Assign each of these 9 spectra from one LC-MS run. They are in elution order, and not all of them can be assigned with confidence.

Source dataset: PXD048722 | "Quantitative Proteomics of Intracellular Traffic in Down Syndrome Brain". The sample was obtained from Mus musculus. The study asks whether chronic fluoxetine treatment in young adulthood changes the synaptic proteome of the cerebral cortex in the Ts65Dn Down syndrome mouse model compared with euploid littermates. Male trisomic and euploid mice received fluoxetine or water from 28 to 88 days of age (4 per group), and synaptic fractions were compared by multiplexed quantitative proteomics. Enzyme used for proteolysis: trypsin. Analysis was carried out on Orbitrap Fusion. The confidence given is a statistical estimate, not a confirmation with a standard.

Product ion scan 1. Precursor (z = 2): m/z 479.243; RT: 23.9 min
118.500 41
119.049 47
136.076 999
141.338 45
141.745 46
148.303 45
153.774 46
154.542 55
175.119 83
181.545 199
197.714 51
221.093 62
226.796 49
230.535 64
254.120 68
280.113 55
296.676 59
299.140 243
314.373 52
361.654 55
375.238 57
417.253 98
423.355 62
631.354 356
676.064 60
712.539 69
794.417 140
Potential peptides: unknown
Precursor neutral mass: 956.471 Da

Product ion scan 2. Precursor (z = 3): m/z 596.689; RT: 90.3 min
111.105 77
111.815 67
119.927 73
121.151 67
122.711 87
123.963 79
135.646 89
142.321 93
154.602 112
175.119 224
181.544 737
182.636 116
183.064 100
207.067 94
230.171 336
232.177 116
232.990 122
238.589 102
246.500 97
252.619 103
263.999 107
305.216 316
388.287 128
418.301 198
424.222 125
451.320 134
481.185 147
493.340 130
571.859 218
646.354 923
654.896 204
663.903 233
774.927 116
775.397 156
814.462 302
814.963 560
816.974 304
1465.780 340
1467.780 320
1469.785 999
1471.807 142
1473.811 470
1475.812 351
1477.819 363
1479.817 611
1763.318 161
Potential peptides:
- (+304.21)-LYK(+304.21)EPSISSR | fairly high, 85%
Explained intensity: 23%
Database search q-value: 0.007
Protein: T-cell activation inhibitor, mitochondrial (TCAIM, Q66JZ4)
Precursor neutral mass: 1787.045 Da
Annotated peaks: 646.354 (y6); 305.216 (tag ion); 663.903 (b6^2); 175.119 (y1); 571.859 (b4^2); 654.896 (b6-18^2); 418.301 (b1); 775.397 (y7)

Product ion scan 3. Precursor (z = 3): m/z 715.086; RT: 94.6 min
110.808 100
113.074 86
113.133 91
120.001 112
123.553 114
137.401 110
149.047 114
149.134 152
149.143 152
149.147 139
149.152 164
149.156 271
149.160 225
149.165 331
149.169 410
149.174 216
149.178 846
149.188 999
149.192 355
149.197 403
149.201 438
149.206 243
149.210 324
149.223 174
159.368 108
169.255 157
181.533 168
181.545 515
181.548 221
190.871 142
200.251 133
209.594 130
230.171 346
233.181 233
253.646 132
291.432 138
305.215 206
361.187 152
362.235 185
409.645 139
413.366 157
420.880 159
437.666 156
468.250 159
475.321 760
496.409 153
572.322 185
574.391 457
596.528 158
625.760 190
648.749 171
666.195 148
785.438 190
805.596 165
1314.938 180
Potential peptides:
- (+304.21)-GLVPEDDTK(+304.21)EK(+304.21) | very low, 35%
Precursor neutral mass: 2142.236 Da
Annotated peaks: 475.321 (b2); 574.391 (b3); 305.215 (tag ion); 785.438 (y8^2); 362.235 (b1)

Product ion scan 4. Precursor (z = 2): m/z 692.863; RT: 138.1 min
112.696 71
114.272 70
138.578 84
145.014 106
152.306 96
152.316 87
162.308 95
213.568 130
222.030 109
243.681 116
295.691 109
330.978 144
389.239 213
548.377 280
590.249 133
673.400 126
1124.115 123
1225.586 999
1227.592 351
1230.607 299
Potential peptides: no reliable match
Precursor neutral mass: 1383.711 Da

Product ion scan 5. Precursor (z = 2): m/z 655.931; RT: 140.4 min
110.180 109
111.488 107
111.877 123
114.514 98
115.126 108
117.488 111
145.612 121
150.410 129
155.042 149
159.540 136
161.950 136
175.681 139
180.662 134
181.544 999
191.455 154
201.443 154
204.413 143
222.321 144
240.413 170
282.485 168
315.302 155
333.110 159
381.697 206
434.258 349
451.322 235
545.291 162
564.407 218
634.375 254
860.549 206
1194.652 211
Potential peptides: unassigned
Precursor neutral mass: 1309.847 Da

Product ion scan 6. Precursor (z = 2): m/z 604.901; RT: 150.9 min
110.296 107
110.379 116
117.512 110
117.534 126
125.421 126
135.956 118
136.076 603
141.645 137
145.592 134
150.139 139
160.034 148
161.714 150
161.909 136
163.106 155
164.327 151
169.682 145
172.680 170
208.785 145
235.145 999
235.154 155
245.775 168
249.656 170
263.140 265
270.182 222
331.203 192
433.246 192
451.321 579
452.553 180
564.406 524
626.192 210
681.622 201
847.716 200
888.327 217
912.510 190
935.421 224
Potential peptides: unassigned
Precursor neutral mass: 1207.787 Da

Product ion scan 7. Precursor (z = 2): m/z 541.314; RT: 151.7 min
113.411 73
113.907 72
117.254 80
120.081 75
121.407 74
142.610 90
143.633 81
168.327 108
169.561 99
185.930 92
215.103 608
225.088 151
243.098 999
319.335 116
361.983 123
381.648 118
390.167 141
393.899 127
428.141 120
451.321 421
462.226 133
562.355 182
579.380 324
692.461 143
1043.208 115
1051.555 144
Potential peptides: unassigned
Precursor neutral mass: 1080.613 Da

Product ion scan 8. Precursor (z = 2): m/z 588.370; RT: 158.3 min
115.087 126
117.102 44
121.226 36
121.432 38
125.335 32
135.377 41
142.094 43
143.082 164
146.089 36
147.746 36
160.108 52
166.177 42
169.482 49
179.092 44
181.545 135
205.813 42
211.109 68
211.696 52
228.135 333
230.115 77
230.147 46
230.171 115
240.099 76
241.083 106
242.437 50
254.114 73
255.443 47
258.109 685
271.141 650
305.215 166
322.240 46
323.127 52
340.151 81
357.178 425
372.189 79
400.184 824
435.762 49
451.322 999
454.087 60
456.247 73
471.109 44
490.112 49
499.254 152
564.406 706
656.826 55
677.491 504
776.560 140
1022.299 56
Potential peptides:
- (+42.01)-INQTILK(+304.21) | very low, 30%
Precursor neutral mass: 1174.725 Da
Annotated peaks: 451.322 (y1); 564.406 (y2); 677.491 (y3); 305.215 (tag ion); 499.254 (b4)

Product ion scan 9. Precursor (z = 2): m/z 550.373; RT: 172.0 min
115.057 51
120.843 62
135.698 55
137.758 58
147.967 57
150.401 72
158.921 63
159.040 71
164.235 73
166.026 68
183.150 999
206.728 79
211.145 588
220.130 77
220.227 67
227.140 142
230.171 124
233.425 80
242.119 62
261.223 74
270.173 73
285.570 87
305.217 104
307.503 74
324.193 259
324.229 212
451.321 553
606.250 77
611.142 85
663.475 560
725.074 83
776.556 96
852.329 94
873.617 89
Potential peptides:
- (+42.01)-ALPIIVK(+304.21) | low, 55%
Precursor neutral mass: 1098.731 Da
Annotated peaks: 663.475 (y3); 451.321 (y1); 324.193 (b3); 324.229 (int. LPI); 227.140 (b2); 305.217 (tag ion); 776.556 (y4); 873.617 (y5)